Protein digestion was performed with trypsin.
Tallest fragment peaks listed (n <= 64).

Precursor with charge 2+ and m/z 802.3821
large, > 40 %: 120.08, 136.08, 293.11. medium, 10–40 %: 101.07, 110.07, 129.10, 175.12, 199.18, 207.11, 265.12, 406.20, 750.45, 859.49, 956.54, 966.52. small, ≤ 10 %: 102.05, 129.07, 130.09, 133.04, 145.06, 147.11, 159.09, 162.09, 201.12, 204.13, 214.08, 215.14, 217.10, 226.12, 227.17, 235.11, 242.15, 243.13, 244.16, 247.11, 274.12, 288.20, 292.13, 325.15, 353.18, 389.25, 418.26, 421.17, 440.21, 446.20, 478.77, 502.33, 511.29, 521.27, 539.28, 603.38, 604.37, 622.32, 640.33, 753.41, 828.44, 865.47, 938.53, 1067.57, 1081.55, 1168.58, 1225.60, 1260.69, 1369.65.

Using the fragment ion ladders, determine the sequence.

The precursor ion at m/z 802.3821 carries charge 2+, so its neutral mass is 1602.750 Da.

Take water plus a proton (19.018) as the start and read the y series from the C-terminus:
y1 175.12: +156.10 = R
y2 288.20: +113.08 = L/I
y3 389.25: +101.05 = T
y4 502.33: +113.08 = L/I
y5 603.38: +101.05 = T
y6 750.45: +147.07 = F
y7 865.47: +115.02 = D
y8 966.52: +101.05 = T
y9 1081.55: +115.03 = D
y10 1168.58: +87.03 = S
y11 1225.60: +57.02 = G
y13 1369.65: +144.05 = perhaps G + S (order unknown)
Beyond the last y ion, up to the whole peptide (MH+): 234.11 = perhaps A + Y, or F + S, or H + P (order unknown)

From a start of one proton (1.007), the b ions read from the N-terminal end:
b2 235.11: +234.10 = perhaps A + Y, or F + S, or H + P (order unknown)
b3 292.13: +57.02 = G

Given the precursor mass, the b ion at 292.13 and the y ion at 1225.60 break bonds that are 87.03 apart: S

These steps get as far as [234.10 Da]GSGSDTDFTLTLR, leaving the gaps open. Leu and Ile weigh the same, so both are written L.

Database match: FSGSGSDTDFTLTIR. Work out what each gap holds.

FS weighs 234.100, for the gap of 234.10.
Whole peptide: calculated 1602.753 Da, measured 1602.750.

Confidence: firm, 99%
Marked peaks: {"F immonium": 120.08, "y1": 175.12, "a2": 207.11, "b2-H2O": 217.10, "b2": 235.11, "b3-H2O": 274.12, "y2": 288.20, "b3": 292.13, "y3": 389.25, "y4": 502.33, "y5": 603.38, "y6": 750.45, "y7": 865.47, "y8": 966.52, "y9": 1081.55, "y10": 1168.58, "y11": 1225.60, "y13": 1369.65}